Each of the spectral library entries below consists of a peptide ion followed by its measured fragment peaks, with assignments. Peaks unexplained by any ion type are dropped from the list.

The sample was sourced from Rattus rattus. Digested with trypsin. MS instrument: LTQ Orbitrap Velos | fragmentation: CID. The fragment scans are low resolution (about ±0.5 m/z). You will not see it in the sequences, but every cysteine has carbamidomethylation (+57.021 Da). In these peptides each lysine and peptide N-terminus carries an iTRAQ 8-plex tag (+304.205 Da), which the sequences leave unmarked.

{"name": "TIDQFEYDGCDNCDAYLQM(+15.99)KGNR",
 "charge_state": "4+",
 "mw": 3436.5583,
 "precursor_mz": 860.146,
 "ions": {"406.38": [9, "b1"], "455.40": [13, "b5^2"], "463.47": [6, "y5^2"], "501.39": [12, "b2-18"], "519.41": [41, "b2"], "520.33": [15, "b2 iso1"], "527.45": [8, "y6^2"], "583.95": [11, "y7^2"], "616.51": [6, "b3-18"], "634.43": [24, "b3"], "665.39": [13, "y8^2"], "701.03": [12, "y9^2"], "708.28": [21, "y15^3"], "746.75": [22, "y16^3"], "758.64": [25, "y10^2"], "762.49": [70, "b4"], "763.58": [26, "b4 iso1"], "801.18": [44, "y17^3"], "892.97": [13, "y19^3"], "895.78": [35, "y12^2"], "909.60": [41, "b5"], "910.63": [17, "b5 iso1"], "953.33": [75, "y13^2"], "962.01": [8, "b13^2"], "1033.32": [42, "y14^2"], "1038.64": [99, "b6"], "1039.62": [58, "b6 iso1"], "1061.86": [100, "y15^2"], "1119.31": [88, "y16^2"], "1200.90": [79, "y17^2"], "1265.46": [22, "y18^2"], "1316.67": [19, "b8"], "1317.70": [7, "b8 iso1"]}}
Chance of being right: 99%

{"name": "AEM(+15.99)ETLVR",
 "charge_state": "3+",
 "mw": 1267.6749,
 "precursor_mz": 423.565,
 "ions": {"158.14": [4, "y1-17"], "175.11": [13, "y1"], "274.32": [37, "y2"], "326.85": [29, "b3^2"], "348.26": [18, "a1"], "376.33": [100, "b1"], "377.35": [10, "b1 iso1"], "382.85": [45, "y6^2"], "387.34": [40, "y3"], "388.32": [15, "y3 iso1"], "391.35": [18, "b4^2"], "438.47": [11, "y7-18^2"], "441.88": [25, "b5^2"], "447.17": [10, "y7^2"], "477.28": [5, "a2"], "488.35": [40, "y4"], "498.42": [7, "b6^2"], "505.29": [74, "b2"], "506.32": [13, "b2 iso1"], "617.39": [42, "y5"], "618.37": [11, "y5 iso1"], "652.33": [11, "b3"], "746.45": [6, "y6-18"], "764.46": [7, "y6"], "781.47": [6, "b4"]}}
Chance of being right: 99%